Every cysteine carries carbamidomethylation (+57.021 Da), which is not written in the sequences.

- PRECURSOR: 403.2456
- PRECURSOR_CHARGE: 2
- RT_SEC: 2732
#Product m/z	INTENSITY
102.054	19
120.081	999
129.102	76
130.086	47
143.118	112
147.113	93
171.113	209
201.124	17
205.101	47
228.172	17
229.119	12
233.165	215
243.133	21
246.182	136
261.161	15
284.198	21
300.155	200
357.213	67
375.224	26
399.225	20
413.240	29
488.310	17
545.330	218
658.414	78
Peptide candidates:
- FLGLEVK - 99%
Modified residues: none | Monoisotopic mass: 804.4745 Da | Backbone bonds with an ion: 6 of 6 | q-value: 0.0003 | Source protein: Flagellar filament outer layer protein FlaA (TPE_2527, S6A958) | Location: 52-58 | Neutral mass: 804.477 Da | Order not fixed by the main ion series: none
Fragment matches: 147.11 is y1, 246.18 is y2, 375.22 is y3, 488.31 is y4, 545.33 is y5, 658.41 is y6, 261.16 is b2, 129.10 is y1-H2O, 130.09 is y1-NH3, 228.17 is y2-H2O, 357.21 is y3-H2O, 233.17 is a2, 143.12 is LG-CO internal, 171.11 is LG internal, 201.12 is EV-CO internal, 229.12 is EV internal, 243.13 is LE internal, 284.20 is LGL internal, 300.16 is GLE internal, 399.23 is GLEV internal, 413.24 is LGLE internal, 102.05 is immonium E, 120.08 is immonium F

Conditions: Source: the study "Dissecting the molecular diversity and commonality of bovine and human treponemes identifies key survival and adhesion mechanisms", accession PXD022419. The protease used was trypsin. Spectra from Q Exactive.